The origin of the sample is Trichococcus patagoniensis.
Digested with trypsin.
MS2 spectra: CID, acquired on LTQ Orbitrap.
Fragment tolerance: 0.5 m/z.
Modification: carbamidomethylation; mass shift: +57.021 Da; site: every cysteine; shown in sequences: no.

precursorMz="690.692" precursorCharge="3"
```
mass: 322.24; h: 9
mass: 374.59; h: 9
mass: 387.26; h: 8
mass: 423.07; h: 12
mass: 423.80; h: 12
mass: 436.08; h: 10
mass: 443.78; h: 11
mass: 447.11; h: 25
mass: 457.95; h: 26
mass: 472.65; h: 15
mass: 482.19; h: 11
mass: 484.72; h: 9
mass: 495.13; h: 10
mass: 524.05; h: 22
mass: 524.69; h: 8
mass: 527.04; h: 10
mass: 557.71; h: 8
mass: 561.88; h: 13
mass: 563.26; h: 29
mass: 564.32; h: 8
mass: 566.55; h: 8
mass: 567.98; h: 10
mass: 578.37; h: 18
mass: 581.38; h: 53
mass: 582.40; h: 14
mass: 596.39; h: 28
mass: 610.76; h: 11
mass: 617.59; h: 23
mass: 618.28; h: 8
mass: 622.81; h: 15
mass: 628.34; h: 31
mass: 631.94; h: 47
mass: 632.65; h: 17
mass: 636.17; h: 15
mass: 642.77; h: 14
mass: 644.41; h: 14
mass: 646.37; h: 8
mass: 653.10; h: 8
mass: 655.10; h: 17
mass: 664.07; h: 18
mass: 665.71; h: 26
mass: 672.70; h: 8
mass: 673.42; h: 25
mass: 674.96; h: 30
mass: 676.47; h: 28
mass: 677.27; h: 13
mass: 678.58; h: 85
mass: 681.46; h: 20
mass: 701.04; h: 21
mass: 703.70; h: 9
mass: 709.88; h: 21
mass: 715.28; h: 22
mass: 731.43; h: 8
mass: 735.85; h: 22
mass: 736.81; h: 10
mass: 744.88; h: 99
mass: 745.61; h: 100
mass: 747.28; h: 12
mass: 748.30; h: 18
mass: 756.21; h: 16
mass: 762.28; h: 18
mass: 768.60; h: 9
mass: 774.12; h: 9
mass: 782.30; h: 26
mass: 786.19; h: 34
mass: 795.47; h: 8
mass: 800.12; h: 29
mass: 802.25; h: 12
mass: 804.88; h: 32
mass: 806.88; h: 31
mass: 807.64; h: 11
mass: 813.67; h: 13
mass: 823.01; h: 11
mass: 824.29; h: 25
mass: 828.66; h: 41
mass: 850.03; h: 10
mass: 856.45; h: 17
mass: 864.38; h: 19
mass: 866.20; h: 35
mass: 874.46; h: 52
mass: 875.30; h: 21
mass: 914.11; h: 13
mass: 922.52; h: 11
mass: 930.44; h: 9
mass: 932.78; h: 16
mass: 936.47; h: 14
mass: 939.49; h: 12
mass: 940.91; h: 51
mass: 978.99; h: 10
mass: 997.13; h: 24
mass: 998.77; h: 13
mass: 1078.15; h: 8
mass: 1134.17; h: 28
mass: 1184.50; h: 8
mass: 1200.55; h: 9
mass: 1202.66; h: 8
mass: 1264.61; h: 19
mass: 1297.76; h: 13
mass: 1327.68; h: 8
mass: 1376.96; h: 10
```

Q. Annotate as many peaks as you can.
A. y2 at 322.24 | y3 at 423.07 | y5-H2O at 563.26 | y5-H2O 13C at 564.32 | b10++ at 567.98 | y5 at 581.38 | y5 13C at 582.40 | b11++ at 632.65 | y12++ at 678.58 | b13++ at 745.61 | b14++ at 774.12 | y14++ at 800.12 | b8 at 856.45 | b16-H2O++ at 866.20 | y8 at 936.47 | y17++ at 978.99

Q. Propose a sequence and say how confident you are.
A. ISRDELAAYDELIGTTFR [0.99]

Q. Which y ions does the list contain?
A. y2, y3, y5, y8, y12, y14 and y17.